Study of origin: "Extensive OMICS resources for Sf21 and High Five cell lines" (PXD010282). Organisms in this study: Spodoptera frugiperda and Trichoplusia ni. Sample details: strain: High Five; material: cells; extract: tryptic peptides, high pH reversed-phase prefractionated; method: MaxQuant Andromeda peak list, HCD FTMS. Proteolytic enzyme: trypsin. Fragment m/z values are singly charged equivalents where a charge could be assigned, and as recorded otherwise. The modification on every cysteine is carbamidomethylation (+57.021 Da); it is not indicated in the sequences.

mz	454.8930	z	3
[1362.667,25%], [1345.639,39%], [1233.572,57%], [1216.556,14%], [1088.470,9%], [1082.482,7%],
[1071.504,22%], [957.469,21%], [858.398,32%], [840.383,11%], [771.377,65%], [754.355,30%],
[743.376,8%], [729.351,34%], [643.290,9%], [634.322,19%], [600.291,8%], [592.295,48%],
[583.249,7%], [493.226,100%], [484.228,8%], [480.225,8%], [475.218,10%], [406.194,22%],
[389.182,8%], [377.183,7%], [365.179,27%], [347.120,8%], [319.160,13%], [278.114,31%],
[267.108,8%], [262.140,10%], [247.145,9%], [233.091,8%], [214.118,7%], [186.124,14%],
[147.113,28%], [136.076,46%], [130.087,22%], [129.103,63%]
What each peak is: 147.113 (y1 +K), 262.140 (y2 +D), 319.160 (y3 +G), 406.194 (y4 +S), 493.226 (y5 +S), 592.295 (y6 +V), 729.351 (y7 +H), 365.179 (y7^2+), 858.398 (y8 +E), 1071.504 (y10 +NV), 634.322 (b5), 771.377 (b6 +H), 957.469 (b8 +VS), 1216.556 (b11 +SGD), 129.103 (y1-H2O), 130.087 (y1-NH3), 475.218 (y5-H2O), 840.383 (y8-H2O), 389.182 (b3-NH3), 754.355 (b6-NH3), 377.183 (b6-H2O^2+), 1362.667 (precursor), 186.124 (int(NV-CO)), 214.118 (int(NV)), 267.108 (int(EH)), 278.114 (int(YN)), 347.120 (int(SSGD)), 136.076 (imm Y)
First choice: KYNVEHVSSGDK
Est. probability: 0.99
Calculated mass: 1361.6575 Da
Precursor mass error: -0.3 ppm
Intensity explained: 81%
Bond coverage: 9 of 11
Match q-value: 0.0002
Protein match: GTP:AMP phosphotransferase, mitochondrial (LOC113492761, A0A7E5VD64)
Protein positions: 30-41
Taxon: Trichoplusia ni
Precursor neutral mass: 1361.657 Da